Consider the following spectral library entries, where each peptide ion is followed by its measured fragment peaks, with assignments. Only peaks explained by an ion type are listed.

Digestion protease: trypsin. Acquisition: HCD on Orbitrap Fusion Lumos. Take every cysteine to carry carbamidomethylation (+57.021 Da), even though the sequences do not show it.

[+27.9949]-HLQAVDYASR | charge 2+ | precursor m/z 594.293
110.071 = 46 [Imm-H]
136.075 = 14 [Imm-Y]
166.061 = 84 [b1]
175.118 = 27 [y1]
200.102 = 11 [internal-QA]
242.150 = 12 [internal-LQ]
251.149 = 19 [a2]
279.145 = 45 [b2]
379.206 = 18 [a3]
407.204 = 22 [b3]
478.240 = 10 [b4]
496.250 = 35 [y4]
585.283 = 100 [precursor-H2O++]
611.276 = 19 [y5]
710.345 = 27 [y6]
781.383 = 59 [y7]
892.414 = 26 [y8-NH3]
909.440 = 72 [y8]
1022.523 = 28 [y9]
Posterior probability: 85%